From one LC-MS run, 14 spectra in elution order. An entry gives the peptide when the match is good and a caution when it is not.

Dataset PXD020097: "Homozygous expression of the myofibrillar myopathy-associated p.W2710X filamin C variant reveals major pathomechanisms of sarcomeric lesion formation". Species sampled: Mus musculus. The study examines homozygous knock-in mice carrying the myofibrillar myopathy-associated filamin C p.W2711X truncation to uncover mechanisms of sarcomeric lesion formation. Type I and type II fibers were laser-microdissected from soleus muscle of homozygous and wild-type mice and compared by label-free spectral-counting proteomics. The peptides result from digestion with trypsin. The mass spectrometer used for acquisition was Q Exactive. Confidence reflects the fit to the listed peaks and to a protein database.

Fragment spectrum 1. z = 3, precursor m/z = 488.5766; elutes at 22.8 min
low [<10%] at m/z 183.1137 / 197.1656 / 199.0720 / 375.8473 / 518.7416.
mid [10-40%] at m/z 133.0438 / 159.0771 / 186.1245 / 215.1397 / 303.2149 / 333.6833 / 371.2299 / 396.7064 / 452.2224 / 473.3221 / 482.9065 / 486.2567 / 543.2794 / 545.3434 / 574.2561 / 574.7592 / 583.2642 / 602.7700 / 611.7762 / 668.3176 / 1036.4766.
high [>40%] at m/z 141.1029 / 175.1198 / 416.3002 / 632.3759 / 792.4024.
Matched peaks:
* 175.12 = y1 +R
* 303.21 = y2 +K
* 416.30 = y3 +L
* 545.34 = y4 +E
* 632.38 = y5 +S
* 792.40 = y6 +C(cam)
* 396.71 = y6++
* 1036.48 = y8 +DE
* 518.74 = y8++
* 583.26 = y9++ +E
* 186.12 = b1 +(cam)-K
* 543.28 = b4 +LED
* 452.22 = y7-H2O++
* 574.26 = y9-H2O++
* 141.10 = b2-H2O++
* 482.91 = parent-NH3+++
* 371.23 = internal-ELK
* 133.04 = imm C(cam)
* 574.76 = y9-H2O++ M+1
What it could be:
- (cam)-KLEDEC(cam)SELKR [0.75]

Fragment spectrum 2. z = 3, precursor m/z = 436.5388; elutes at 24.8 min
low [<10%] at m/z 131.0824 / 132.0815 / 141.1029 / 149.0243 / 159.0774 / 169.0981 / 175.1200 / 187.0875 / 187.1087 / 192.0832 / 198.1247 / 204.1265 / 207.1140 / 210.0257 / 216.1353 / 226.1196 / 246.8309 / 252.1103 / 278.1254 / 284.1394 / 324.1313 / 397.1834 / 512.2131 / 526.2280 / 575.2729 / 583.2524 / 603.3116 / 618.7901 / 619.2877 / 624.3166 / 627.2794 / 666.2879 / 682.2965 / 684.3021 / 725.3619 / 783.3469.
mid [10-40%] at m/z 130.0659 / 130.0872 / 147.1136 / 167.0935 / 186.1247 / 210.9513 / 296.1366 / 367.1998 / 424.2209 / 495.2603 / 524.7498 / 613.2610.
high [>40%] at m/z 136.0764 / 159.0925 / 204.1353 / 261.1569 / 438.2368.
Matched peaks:
* 147.11 = y1 +K
* 204.14 = y2 +G
* 367.20 = y3 +Y
* 438.24 = y4 +A
* 624.32 = y5 +W
* 725.36 = y6 +T
* 524.75 = y8++ +HE(cam)
* 575.27 = y9++ +T
* 618.79 = y10++ +S
* 159.08 = b2 +AS
* 397.18 = b4 +TH
* 583.25 = b5 +E(cam)
* 684.30 = b6 +T
* 130.09 = y1-NH3
* 186.12 = y2-H2O
* 187.11 = y2-NH3
* 666.29 = b6-H2O
* 131.08 = a2
* 296.14 = internal-HE(cam)-CO
* 324.13 = internal-HE(cam)
* 512.21 = internal-STHE(cam)
* 526.23 = internal-THE(cam)T
* 136.08 = imm Y
* 159.09 = imm W
* 619.29 = y10++ M+1
What it could be:
- ASTHE(cam)TWAYGK [0.40]
- ASTH(cam)ETWAYGK [0.35]

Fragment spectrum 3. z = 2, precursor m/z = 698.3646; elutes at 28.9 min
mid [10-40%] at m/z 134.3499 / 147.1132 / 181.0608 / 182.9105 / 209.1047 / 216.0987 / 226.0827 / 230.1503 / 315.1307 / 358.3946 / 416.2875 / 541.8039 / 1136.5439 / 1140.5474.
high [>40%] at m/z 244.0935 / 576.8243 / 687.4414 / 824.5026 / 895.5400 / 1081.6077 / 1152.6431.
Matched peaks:
* 147.11 = y1 +K
* 416.29 = y3 +K(fo)I
* 687.44 = y6 +ASI
* 824.50 = y7 +H
* 895.54 = y8 +A
* 1081.61 = y10 +GE
* 1152.64 = y11 +A
* 576.82 = y11++
* 244.09 = b2 +NE
* 315.13 = b3 +A
* 1136.54 = b11
* 226.08 = b2-H2O
* 216.10 = a2
* 209.10 = internal-AH
What it could be:
- NEAGEAHASIK(fo)IK [0.85]
PTMs: formylation on K11 | Molecular formula: C59H98N18O21

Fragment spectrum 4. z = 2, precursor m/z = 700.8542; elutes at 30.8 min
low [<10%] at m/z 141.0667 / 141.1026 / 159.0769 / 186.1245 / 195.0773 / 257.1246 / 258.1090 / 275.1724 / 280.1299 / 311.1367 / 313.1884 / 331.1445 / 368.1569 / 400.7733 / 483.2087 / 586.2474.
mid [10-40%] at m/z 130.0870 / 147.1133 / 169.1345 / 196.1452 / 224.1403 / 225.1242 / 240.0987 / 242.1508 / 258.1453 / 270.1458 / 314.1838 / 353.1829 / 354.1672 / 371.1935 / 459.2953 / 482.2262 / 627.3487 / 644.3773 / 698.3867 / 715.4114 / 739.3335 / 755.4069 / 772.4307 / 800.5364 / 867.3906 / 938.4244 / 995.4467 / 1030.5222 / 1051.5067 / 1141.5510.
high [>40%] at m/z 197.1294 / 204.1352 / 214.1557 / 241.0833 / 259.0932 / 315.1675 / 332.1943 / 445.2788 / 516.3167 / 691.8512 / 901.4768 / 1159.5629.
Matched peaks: -
What it could be: unknown

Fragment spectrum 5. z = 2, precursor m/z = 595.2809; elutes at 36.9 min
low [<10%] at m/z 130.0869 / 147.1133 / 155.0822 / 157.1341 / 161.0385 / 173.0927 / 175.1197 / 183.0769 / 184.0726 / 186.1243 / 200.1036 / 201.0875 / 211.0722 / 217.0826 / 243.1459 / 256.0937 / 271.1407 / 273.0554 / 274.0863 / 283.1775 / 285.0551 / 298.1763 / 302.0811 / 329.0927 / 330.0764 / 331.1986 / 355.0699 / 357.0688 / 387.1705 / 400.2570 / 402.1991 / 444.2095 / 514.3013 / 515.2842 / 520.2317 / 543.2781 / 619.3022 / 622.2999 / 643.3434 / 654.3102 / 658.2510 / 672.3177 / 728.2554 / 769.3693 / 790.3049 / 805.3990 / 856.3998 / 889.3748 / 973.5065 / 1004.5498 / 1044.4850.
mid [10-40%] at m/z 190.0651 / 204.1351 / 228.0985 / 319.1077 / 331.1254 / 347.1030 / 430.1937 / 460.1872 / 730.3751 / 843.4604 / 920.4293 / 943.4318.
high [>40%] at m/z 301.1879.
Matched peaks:
* 147.11 = y1 +K
* 204.14 = y2 +G
* 301.19 = y3 +P
* 400.26 = y4 +V
* 514.30 = y5 +N
* 643.34 = y6 +E
* 730.38 = y7 +S
* 843.46 = y8 +I
* 347.10 = b2 +(cam)-C(cam)E
* 460.19 = b3 +I
* 790.30 = b6 +SEN
* 889.37 = b7 +V
* 130.09 = y1-NH3
* 186.12 = y2-H2O
* 283.18 = y3-H2O
* 329.09 = b2-H2O
* 658.25 = b5-H2O
* 190.07 = a1
* 319.11 = a2
* 155.08 = internal-PG
* 217.08 = internal-SE
* 331.13 = internal-SEN
* 430.19 = internal-SENV
* 444.21 = internal-ISEN
What it could be:
- (cam)-C(cam)EISENVPGK [0.60]
- C(cam)E(cam)ISENVPGK [0.30]

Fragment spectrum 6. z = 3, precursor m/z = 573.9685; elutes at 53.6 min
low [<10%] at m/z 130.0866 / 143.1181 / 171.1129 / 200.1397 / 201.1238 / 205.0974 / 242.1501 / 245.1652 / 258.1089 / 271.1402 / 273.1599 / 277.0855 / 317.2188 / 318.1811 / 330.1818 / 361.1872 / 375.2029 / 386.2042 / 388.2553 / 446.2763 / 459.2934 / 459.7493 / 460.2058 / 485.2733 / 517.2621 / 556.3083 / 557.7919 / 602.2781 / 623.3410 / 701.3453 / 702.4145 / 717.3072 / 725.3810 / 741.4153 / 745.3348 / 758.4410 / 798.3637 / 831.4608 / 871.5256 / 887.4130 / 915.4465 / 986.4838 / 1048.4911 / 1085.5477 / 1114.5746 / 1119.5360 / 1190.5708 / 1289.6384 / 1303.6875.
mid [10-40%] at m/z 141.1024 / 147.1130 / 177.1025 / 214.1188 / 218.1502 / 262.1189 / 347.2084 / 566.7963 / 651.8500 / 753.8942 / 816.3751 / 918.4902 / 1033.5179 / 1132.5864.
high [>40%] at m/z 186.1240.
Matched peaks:
* 147.11 = y1 +K
* 218.15 = y2 +A
* 317.22 = y3 +V
* 388.26 = y4 +A
* 459.29 = y5 +A
* 702.41 = y7 +KD
* 831.46 = y8 +E
* 918.49 = y9 +S
* 459.75 = y9++
* 1033.52 = y10 +D
* 517.26 = y10++
* 1132.59 = y11 +V
* 566.80 = y11++
* 623.34 = y12++ +L
* 651.85 = y13++ +G
* 725.38 = y14++ +F
* 753.89 = y15++ +G
* 214.12 = b2 +(cam)-GV
* 271.14 = b3 +G
* 130.09 = y1-NH3
* 200.14 = y2-H2O
* 201.12 = y2-NH3
* 556.31 = y6-H2O
* 1114.57 = y11-H2O
* 557.79 = y11-H2O++
* 186.12 = a2
* 143.12 = internal-GL-CO
* 171.11 = internal-GL
* 177.10 = internal-GF-CO
* 205.10 = internal-GF
* 242.15 = internal-AAV
* 258.11 = internal-DAA
* 262.12 = internal-GFG
* 318.18 = internal-FGL
* 361.19 = internal-VGFG
* 375.20 = internal-GFGL
* 386.20 = internal-KDAA
* 460.21 = internal-DSEK
What it could be:
- (cam)-GVGFGLVDSEKDAAVAK [0.70]

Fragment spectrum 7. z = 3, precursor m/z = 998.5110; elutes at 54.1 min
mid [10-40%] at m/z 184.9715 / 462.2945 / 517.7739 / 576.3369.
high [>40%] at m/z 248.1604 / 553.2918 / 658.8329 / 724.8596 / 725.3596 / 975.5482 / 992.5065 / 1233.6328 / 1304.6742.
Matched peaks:
* 248.16 = y2 +TK
* 462.29 = y4 +TL
* 576.34 = y5 +N
* 975.55 = y8 +DK(cam)V
* 1233.63 = y10 +EE
* 1304.67 = y11 +A
* 517.77 = b9++
* 553.29 = b10++ +A
* 724.86 = b13++ +LDD
* 658.83 = b12-NH3++
* 992.51 = parent-H2O+++
* 725.36 = b13++ M+1
What it could be:
- KALQEAHQQALDDLQAEEDK(cam)VNTLTK [0.20]
- KALQEAHQQALDDLQAEED(cam)KVNTLTK [0.10]

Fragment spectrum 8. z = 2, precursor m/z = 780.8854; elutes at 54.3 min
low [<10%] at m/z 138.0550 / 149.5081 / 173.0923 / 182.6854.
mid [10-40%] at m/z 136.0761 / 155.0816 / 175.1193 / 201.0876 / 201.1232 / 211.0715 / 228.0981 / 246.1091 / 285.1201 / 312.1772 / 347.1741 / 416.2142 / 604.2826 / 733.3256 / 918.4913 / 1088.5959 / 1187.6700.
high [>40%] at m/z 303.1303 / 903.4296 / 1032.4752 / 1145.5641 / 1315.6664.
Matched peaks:
* 175.12 = y1 +R
* 312.18 = y2 +H
* 604.28 = y4 +YE
* 733.33 = y5 +E
* 903.43 = y7 +GL
* 1032.48 = y8 +E
* 1145.56 = y9 +I
* 1315.67 = y11 +GL
* 246.11 = b2 +(cam)-ST
* 303.13 = b3 +G
* 416.21 = b4 +L
* 228.10 = b2-H2O
* 285.12 = b3-H2O
* 136.08 = imm Y
What it could be:
- (cam)-STGLIEGLEYEHR [0.75]

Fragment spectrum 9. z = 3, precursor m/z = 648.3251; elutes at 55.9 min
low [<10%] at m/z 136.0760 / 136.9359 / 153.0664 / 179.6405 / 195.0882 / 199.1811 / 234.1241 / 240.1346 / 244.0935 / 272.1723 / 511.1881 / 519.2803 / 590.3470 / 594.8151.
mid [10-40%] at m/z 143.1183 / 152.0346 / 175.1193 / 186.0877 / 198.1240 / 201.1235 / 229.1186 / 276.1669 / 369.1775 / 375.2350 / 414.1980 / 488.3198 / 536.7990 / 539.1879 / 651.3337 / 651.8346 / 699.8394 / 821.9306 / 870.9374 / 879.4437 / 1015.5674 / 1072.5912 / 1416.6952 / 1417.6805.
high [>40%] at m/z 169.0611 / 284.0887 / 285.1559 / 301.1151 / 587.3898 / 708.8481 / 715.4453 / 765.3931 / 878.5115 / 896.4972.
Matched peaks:
* 175.12 = y1 +R
* 276.17 = y2 +T
* 375.24 = y3 +V
* 488.32 = y4 +I
* 587.39 = y5 +V
* 715.45 = y6 +Q
* 878.51 = y7 +Y
* 1015.57 = y8 +H
* 1072.59 = y9 +G
* 536.80 = y9++
* 651.33 = y11++ +NN(deam)
* 1416.70 = y12 +D
* 708.85 = y12++
* 765.39 = y13++ +I
* 821.93 = y14++ +L
* 879.44 = y15++ +D
* 186.09 = b2 +GQ
* 301.12 = b3 +D
* 414.20 = b4 +L
* 699.84 = y12-H2O++
* 870.94 = y15-NH3++
* 169.06 = b2-NH3
* 284.09 = b3-NH3
* 195.09 = internal-GH
* 201.12 = internal-VT
* 229.12 = internal-DL
* 244.09 = internal-QD
* 136.08 = imm Y
What it could be:
- GQDLIDNN(deam)GHYQVIVTR [0.85]
- GQDLIDN(deam)NGHYQVIVTR [0.15]
PTMs: deamidation on N8 | Molecular formula: C83H131N25O29

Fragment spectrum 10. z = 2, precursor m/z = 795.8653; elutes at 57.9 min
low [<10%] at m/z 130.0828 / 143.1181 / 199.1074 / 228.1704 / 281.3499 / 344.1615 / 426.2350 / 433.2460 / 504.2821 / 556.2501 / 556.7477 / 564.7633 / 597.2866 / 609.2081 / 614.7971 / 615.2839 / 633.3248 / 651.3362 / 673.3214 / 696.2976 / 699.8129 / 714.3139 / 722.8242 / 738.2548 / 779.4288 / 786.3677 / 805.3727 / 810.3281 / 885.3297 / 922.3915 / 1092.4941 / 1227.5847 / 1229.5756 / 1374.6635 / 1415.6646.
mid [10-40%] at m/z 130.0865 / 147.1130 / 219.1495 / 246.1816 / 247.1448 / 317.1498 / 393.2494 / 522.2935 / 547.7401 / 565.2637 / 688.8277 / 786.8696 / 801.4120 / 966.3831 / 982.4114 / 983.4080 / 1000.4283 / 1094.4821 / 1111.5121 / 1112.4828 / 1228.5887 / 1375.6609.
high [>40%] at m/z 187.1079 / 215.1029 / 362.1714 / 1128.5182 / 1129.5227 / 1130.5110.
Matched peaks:
* 147.11 = y1 +K
* 246.18 = y2 +V
* 393.25 = y3 +F
* 522.29 = y4 +E
* 651.34 = y5 +E
* 779.43 = y6 +K
* 1130.51 = y9 +PDD(al)
* 1229.58 = y10 +V
* 615.28 = y10++
* 688.83 = y11++ +F
* 215.10 = b2 +DV
* 362.17 = b3 +F
* 673.32 = b6 +VPD
* 722.82 = b12++
* 130.09 = y1-NH3
* 228.17 = y2-H2O
* 504.28 = y4-H2O
* 633.32 = y5-H2O
* 1112.48 = y9-H2O
* 556.75 = y9-H2O++
* 344.16 = b3-H2O
* 922.39 = b8-H2O
* 187.11 = a2
* 786.87 = parent-H2O++
* 219.15 = internal-VF-CO
* 247.14 = internal-VF
* 609.21 = internal-PDD(al)KE
* 738.25 = internal-PDD(al)KEE
What it could be:
- DVFVPDDKEEFVK plus an aluminium ion in place of three protons (+23.958 Da), site not determined [0.90]

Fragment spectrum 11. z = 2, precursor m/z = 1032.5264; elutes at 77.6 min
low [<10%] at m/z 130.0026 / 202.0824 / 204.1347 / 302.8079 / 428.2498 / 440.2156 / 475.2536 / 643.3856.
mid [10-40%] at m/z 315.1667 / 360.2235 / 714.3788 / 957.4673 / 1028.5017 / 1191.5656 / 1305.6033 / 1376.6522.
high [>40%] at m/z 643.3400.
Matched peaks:
* 204.13 = y2 +GK
* 360.22 = y3 +K(fo)
* 475.25 = y4 +D
* 643.34 = y6 +PA
* 714.38 = y7 +A
* 957.47 = y10 +GAD
* 1028.50 = y11 +A
* 1191.57 = y12 +Y
* 1305.60 = y13 +N
* 1376.65 = y14 +A
* 428.25 = b4
* 202.08 = internal-SN
* 315.17 = internal-LSN
* 440.22 = internal-PADK(fo)
What it could be:
- LLSNLFANYAGADAPADK(fo)GK [0.90]
PTMs: formylation on K18 | Molecular formula: C92H142N24O30

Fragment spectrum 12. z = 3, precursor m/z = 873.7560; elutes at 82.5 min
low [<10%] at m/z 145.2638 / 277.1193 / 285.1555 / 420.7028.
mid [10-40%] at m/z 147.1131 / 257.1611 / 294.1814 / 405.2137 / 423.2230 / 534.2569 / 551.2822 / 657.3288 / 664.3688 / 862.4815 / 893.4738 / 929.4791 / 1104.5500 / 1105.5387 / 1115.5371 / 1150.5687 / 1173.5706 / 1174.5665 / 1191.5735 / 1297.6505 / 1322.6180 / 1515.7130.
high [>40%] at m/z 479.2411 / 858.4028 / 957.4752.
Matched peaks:
* 147.11 = y1 +K
* 294.18 = y2 +F
* 423.22 = y3 +E
* 551.28 = y4 +Q
* 664.37 = y5 +I
* 893.47 = y7 +TQ
* 1150.57 = y9 +EQ
* 1297.65 = y10 +F
* 1515.71 = y12 +SM
* 657.33 = b6
* 858.40 = b8 +SN
* 957.48 = b9 +V
* 479.24 = b9++
* 1104.55 = b10 +F
* 1191.57 = b11 +S
* 1322.62 = b12 +M
* 405.21 = y3-H2O
* 534.26 = y4-NH3
* 420.70 = b8-H2O++
* 1173.57 = b11-H2O
* 929.48 = a9
* 277.12 = internal-FE
What it could be:
- (cam)-RIEGGSSNVFSMFEQTQIQEFK [0.60]

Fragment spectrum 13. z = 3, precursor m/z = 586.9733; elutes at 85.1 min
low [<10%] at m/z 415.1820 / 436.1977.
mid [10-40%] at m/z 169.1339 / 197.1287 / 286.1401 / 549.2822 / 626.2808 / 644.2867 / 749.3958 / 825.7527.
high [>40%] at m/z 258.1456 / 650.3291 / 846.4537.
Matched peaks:
* 436.20 = y3 +TC(cam)R
* 549.28 = y4 +L
* 650.33 = y5 +T
* 749.40 = y6 +V
* 846.45 = y7 +P
* 286.14 = b2 +(cam)-DI
* 415.18 = b3 +E
* 644.29 = b5 +QT
* 626.28 = b5-H2O
* 258.15 = a2
* 169.13 = internal-PV-CO
* 197.13 = internal-PV
What it could be:
- (cam)-DIEQTVGLPVTLTC(cam)R [0.70]

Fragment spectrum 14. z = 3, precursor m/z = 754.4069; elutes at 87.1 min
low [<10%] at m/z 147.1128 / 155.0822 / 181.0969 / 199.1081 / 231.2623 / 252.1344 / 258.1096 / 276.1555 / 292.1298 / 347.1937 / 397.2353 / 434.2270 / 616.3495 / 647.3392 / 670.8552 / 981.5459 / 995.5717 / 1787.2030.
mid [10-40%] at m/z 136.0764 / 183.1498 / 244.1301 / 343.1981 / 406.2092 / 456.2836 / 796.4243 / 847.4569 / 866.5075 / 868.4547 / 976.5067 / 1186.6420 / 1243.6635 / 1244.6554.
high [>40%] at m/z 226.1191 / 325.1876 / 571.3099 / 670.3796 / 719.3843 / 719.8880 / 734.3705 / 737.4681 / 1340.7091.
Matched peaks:
* 147.11 = y1 +K
* 276.16 = y2 +E
* 347.19 = y3 +A
* 434.23 = y4 +S
* 647.34 = y6 +NV
* 734.37 = y7 +S
* 847.46 = y8 +I
* 976.51 = y9 +E
* 1186.64 = y11 +PI
* 1243.66 = y12 +G
* 1340.71 = y13 +P
* 670.86 = y13++
* 719.38 = y14++ +P
* 796.42 = y16++ +PG
* 244.13 = b2 +(cam)-VS
* 343.20 = b3 +V
* 456.28 = b4 +L
* 571.31 = b5 +D
* 670.38 = b6 +V
* 226.12 = b2-H2O
* 325.19 = b3-H2O
* 155.08 = internal-PG
* 252.13 = internal-PGP
* 406.21 = internal-PGPPG
* 719.89 = y14++ M+1
What it could be:
- (cam)-VSVLDVPGPPGPIEISNVSAEK [0.75]